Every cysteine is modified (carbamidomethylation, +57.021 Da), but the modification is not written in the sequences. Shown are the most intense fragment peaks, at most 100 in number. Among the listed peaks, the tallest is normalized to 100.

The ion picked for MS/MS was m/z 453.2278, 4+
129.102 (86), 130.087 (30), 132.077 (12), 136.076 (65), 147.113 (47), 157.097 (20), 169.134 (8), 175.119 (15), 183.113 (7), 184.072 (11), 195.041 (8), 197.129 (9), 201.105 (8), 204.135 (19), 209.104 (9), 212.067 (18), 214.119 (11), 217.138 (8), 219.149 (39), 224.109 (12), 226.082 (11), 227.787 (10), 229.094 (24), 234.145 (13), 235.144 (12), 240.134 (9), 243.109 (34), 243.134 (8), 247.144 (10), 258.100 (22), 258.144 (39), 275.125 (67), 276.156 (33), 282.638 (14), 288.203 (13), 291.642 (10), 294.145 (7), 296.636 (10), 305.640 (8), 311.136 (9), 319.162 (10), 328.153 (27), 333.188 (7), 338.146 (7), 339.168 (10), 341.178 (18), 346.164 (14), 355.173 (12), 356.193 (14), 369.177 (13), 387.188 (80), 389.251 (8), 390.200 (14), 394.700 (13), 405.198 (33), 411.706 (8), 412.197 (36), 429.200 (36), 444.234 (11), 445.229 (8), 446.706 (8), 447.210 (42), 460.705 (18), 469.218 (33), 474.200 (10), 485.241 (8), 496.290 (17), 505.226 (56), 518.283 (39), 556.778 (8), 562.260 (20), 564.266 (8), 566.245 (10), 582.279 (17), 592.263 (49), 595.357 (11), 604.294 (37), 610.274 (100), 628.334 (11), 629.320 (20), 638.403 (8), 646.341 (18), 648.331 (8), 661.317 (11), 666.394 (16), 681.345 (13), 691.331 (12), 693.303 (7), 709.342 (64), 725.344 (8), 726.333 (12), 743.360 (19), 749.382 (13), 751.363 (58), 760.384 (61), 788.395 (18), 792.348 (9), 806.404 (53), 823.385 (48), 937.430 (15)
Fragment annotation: 147.113 is y1 +K, 276.156 is y2 +E, 405.198 is y3 +E, 518.283 is y4 +I, 646.341 is y5 +Q, 760.384 is y6 +N, 275.125 is b2 +HH, 346.164 is b3 +A, 447.210 is b4 +T, 224.109 is b4(2+), 610.274 is b5 +Y, 305.640 is b5(2+), 709.342 is b6 +V, 355.173 is b6(2+), 823.385 is b7 +N, 412.197 is b7(2+), 937.430 is b8 +N, 469.218 is b8(2+), 129.102 is y1-18, 130.087 is y1-17, 258.144 is y2-18, 387.188 is y3-18, 628.334 is y5-18, 629.320 is y5-17, 743.360 is y6-17, 328.153 is b3-18, 429.200 is b4-18, 592.263 is b5-18, 296.636 is b5-18(2+), 691.331 is b6-18, 460.705 is b8-17(2+), 582.279 is a5, 681.345 is a6, 209.104 is int(HA), 214.119 is int(VN), 229.094 is int(NN), 243.109 is int(NQ), 243.134 is int(IE), 356.193 is int(LNQ), 136.076 is Imm-Y
First choice: HHATYVNNLNQIEEK
P(correct): 99%
Modifications: none
Mass error: +0.8 ppm
Bonds covered: 13 of 14
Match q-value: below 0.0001
Precursor neutral mass: 1808.882 Da
Order not shown by the fragments: none

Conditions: Digestion protease: trypsin. Which fragmentation method? HCD.